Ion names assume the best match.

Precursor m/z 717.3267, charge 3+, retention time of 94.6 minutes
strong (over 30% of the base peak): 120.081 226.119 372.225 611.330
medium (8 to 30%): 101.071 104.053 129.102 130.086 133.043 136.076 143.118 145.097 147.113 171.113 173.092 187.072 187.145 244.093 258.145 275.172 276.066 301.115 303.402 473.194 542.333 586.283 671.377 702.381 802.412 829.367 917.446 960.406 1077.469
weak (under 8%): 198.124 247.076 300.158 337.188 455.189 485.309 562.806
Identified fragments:
  372.225 y3+
  226.119 int(PQ)
  104.053 immonium M
  1077.469 y9+
  542.333 y5+
  147.113 y1+
  829.367 b8+
  917.446 y8+
  133.043 immonium C(cam)
  586.283 b6+
  671.377 y6+
  171.113 int(GL)
  143.118 int(GL-CO)
  129.102 y1-H2O+
  244.093 int(QD)
  145.097 a2+
  473.194 b5+
  130.086 y1-NH3+
  301.115 int(AND)
  276.066 int(C[+57.0215]D)
  187.072 int(DA)
  258.145 y2-NH3+
  173.092 b2+
  101.071 immonium Q
  802.412 y7+
  275.172 y2+
  960.406 b9+
  300.158 int(DAI)
  485.309 y4+
  455.189 b5-H2O+
  198.124 int(PQ-CO)
  247.076 int(DM)
Candidate peptides: {"TANDAIQDMLC[+57.0215]DMEGLPQK": "near certain"}
Mods: carbamidomethylation on C11 | Bonds covered: 14 of 18 | Taxon: Mus musculus | Stretches of unproven order: T1-A2, N3-A5, Q7-D8

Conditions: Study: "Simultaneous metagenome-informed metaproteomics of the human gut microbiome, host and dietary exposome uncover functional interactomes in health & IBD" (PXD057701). Species in the dataset: Homo sapiens and Mus musculus. Protease: trypsin. Spectra were acquired by HCD fragmentation.